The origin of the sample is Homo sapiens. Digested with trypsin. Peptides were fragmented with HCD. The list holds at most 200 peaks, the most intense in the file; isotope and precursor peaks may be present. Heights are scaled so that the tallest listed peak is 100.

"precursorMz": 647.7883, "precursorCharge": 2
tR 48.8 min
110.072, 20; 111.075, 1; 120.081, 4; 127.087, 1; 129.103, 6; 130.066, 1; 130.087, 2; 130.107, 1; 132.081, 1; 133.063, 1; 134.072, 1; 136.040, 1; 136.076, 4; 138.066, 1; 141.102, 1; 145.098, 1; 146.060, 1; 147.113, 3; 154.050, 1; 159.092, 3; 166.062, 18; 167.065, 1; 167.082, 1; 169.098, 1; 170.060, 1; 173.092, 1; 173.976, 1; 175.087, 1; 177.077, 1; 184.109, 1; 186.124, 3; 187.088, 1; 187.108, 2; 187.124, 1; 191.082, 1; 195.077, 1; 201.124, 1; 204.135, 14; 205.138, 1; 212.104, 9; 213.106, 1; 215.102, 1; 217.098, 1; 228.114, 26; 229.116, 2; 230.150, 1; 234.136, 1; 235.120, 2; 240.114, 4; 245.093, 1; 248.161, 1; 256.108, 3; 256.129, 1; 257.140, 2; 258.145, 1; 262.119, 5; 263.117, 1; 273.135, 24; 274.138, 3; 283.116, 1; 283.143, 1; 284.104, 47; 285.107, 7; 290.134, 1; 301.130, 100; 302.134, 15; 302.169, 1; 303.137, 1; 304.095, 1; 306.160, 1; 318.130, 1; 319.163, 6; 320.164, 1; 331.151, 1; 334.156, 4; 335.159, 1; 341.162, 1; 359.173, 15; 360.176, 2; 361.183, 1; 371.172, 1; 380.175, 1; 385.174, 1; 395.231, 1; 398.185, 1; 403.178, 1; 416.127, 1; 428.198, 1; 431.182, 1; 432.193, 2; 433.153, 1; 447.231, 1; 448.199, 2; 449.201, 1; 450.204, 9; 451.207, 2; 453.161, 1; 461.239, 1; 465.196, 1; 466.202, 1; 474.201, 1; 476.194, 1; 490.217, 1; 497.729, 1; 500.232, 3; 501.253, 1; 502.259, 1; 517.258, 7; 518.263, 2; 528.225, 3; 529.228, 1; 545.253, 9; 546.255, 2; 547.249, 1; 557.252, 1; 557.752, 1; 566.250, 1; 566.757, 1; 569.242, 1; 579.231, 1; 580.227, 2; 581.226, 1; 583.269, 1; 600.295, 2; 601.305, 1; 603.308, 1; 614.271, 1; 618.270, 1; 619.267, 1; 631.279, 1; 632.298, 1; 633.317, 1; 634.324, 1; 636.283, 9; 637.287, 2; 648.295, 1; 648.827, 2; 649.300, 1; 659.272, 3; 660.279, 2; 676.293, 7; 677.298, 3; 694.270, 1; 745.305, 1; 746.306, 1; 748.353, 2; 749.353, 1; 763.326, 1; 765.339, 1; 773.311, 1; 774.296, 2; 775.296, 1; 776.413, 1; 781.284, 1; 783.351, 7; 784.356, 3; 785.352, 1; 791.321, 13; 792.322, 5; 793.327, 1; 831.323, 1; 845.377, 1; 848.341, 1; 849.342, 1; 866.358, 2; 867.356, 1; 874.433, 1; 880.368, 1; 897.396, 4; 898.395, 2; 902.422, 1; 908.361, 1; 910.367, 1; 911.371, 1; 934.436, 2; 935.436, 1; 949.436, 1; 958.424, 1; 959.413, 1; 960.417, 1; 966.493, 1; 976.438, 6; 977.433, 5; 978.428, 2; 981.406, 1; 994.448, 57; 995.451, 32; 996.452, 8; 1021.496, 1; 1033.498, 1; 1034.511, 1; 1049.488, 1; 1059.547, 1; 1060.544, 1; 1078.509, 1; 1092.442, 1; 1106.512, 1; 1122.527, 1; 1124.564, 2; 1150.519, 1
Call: YHPNFWMDGK
Reliability: 0.99
Mods: none; Molecular formula: C61H79N15O15S; Calculated monoisotopic mass: 1293.5601 Da; Precursor mass error: +1.5 ppm; Share of listed intensity explained: 69%; Protein match: Tyrosine-protein kinase ITK/TSK (ITK, Q08881); Residues: 120-129; Taxon: Homo sapiens; Precursor neutral mass: 1293.562 Da
Ions assigned:
y1	147.113
y2	204.135
y3	319.163
y4	450.204
y5	636.283
y6	783.351
y7	897.396
y8	994.448
y8^2+	497.729
b2	301.130
b3	398.185
b6	845.377
y1-H2O	129.103
y1-NH3	130.087
y2-H2O	186.124
y2-NH3	187.108
y4-H2O	432.193
y5-H2O	618.270
y6-H2O	765.339
y7-NH3	880.368
y8-H2O	976.438
y9-H2O^2+	557.252
b2-H2O	283.116
b3-H2O	380.175
a2	273.135
internal-PN-CO	184.109
internal-PN	212.104
internal-HP	235.120
internal-NF	262.119
internal-WM-CO	290.134
internal-MDG	304.095
internal-FW-CO	306.160
internal-WM	318.130
internal-FW	334.156
internal-PNF	359.173
internal-WMD	433.153
internal-NFW	448.199
internal-FWM	465.196
internal-PNFW	545.253
internal-FWMD	580.227
internal-PNFWM	676.293
internal-PNFWMD	791.321
imm H	110.072
imm F	120.081
imm Y	136.076
imm W	159.092
imm H 13C	111.075
y1-H2O 13C	130.107
y2 13C	205.138
internal-PN 13C	213.106
a2 13C	274.138
b2 13C	302.134
b2 13C2	303.137
y3 13C	320.164
internal-FW 13C	335.159
internal-PNF 13C	360.176
internal-NFW 13C	449.201
y4 13C	451.207
internal-PNFW 13C	546.255
y9-H2O^2+ 13C	557.752
internal-FWMD 13C	581.226
y5 13C	637.287
internal-PNFWM 13C	677.298
y6 13C	784.356
internal-PNFWMD 13C	792.322
internal-PNFWMD 13C2	793.327
y7 13C	898.395
y8-H2O 13C	977.433
y8-H2O 13C2	978.428
y8 13C	995.451
y8 13C2	996.452